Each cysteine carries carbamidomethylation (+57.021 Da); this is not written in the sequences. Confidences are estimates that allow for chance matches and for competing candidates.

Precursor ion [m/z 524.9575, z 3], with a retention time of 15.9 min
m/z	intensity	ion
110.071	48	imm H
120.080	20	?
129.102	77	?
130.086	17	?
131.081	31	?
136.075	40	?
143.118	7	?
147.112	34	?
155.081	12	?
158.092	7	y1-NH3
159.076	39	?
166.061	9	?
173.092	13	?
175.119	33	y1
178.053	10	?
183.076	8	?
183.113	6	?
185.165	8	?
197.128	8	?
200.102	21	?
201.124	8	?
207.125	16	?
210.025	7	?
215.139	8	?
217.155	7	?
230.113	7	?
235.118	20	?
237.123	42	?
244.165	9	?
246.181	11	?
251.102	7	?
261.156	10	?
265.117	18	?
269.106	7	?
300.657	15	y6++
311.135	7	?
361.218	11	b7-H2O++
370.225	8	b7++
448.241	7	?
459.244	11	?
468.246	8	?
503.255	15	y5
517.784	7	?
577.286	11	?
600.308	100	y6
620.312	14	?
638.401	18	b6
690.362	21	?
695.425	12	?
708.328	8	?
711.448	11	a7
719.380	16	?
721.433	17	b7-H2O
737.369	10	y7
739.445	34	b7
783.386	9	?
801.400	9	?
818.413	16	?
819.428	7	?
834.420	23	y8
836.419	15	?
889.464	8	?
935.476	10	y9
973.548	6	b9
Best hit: RAPTVLTPHPGEAAR (good)
Modified residues: none
Monoisotopic mass: 1571.8532 Da
Precursor mass error: -1.6 ppm
Explained intensity: 34%
Neutral mass: 1571.851 Da
Residues whose order the peaks leave open: R1-L6, G11-A14

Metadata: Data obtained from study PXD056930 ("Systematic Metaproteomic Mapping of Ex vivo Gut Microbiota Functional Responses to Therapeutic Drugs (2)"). Conditions of this sample: organism: human gut metagenome; material: feces (ex vivo cultured gut microbiota). The digest was prepared with trypsin. Setup: Orbitrap Exploris 480, HCD.